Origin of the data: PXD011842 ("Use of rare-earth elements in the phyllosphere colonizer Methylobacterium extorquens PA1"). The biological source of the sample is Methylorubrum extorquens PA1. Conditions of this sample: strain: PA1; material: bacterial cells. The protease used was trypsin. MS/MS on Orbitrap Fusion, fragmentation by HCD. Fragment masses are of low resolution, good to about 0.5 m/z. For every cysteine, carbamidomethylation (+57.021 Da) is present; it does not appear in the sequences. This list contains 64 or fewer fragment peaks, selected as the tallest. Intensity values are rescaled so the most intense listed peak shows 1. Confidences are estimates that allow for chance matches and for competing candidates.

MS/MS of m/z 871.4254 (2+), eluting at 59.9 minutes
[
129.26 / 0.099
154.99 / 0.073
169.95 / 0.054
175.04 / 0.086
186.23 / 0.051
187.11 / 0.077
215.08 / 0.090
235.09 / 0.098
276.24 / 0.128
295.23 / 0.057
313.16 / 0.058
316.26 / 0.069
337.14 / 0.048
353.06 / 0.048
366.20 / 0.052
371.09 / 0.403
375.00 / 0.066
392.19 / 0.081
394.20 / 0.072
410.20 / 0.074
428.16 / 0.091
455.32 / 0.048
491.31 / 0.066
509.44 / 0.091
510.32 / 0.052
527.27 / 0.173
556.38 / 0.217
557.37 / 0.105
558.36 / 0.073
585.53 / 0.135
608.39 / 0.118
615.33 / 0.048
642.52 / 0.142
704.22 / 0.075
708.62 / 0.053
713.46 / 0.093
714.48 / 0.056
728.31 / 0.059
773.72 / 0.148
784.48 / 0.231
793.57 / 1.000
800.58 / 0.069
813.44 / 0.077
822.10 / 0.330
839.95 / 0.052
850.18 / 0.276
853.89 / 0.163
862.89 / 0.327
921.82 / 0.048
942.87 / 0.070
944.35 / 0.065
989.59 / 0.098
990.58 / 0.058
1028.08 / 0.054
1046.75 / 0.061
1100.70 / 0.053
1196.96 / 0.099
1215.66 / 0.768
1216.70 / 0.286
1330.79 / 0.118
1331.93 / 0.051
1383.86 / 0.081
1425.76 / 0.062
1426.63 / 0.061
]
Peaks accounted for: 175.04 (y1), 276.24 (y2), 585.53 (y5), 642.52 (y6), 773.72 (y7), 989.59 (y9), 1215.66 (y11), 608.39 (y11++), 1330.79 (y12), 793.57 (y15++), 822.10 (y16++), 527.27 (b6), 784.48 (y15-H2O++), 394.20 (b5-H2O), 509.44 (b6-H2O), 129.26 (a2), 862.89 (prec-H2O++), 990.58 (y9 13C), 1216.70 (y11 13C), 1331.93 (y12 13C)
What it could be:
- VGPGTDPESEMGPLVTR, probability 0.99
Molecular formula: C73H120N20O27S; Mass error: +0.6 ppm; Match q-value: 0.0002; Measured neutral mass: 1740.836 Da; Residues the ladder does not order: P3-T5, P7-E8, S9-E10, P13-V15